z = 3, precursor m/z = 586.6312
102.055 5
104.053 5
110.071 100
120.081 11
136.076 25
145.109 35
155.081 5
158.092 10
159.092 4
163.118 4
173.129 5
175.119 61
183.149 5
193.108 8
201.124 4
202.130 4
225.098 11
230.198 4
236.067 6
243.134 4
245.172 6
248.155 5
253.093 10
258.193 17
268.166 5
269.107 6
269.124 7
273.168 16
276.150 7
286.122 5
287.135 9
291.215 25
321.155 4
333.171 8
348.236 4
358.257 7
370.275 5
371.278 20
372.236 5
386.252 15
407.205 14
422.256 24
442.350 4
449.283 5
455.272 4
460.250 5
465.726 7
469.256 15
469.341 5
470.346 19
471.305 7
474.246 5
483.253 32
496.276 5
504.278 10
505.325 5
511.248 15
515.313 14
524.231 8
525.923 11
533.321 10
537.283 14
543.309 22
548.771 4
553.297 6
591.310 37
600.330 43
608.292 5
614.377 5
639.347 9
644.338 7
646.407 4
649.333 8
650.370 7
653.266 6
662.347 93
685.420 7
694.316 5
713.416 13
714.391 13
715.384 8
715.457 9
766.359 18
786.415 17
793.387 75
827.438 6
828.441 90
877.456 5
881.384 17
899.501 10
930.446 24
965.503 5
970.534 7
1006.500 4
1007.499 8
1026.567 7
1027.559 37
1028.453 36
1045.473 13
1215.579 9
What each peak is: y1 175.119; y4 504.278; y5 591.310; y6 662.347; y7 793.387; y8 930.446; y8^2+ 465.726; y9 1045.473; y11 1215.579; y11^2+ 608.292; b1 276.150; b2 333.171; b4 543.309; b5 600.330; b6 713.416; b7 828.441; b8 965.503; b8^2+ 483.253; b9^2+ 548.771; y1-17 158.092; y2-17 287.135; y6-18 644.338; y9-17 1028.453; b8-18^2+ 474.246; a1 248.155; a4 515.313; a6 685.420; GP internal 155.081; SI-28 internal 173.129; SI internal 201.124; DH-28 internal 225.098; IE internal 243.134; DH internal 253.093; GPL internal 268.166; HM internal 269.107; PLGLD internal 496.276; immonium E 102.055; immonium M 104.053; immonium H 110.071; cleaved tag 145.109
Peptide call: (+144.10)-MGPLGLDHMASSIER
Confidence in the match: confident
Mods: an iTRAQ 4-plex tag on the N-terminus | Calculated monoisotopic mass: 1756.8722 Da | Error: -0.2 ppm | Share of listed intensity explained: 59% | Bond coverage: 11 of 14 | Organism: Mus musculus | Residues whose order the peaks leave open: P3-L4, S12-E14

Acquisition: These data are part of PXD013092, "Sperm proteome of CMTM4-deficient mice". Sample: Mus musculus. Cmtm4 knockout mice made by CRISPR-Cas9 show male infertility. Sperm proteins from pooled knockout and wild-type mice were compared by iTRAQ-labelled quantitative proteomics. Recorded for this sample: material: sperm; itraq mix: Cmtm4 knockout and wild type. Peptides were produced with trypsin as the protease. Recorded on Q Exactive.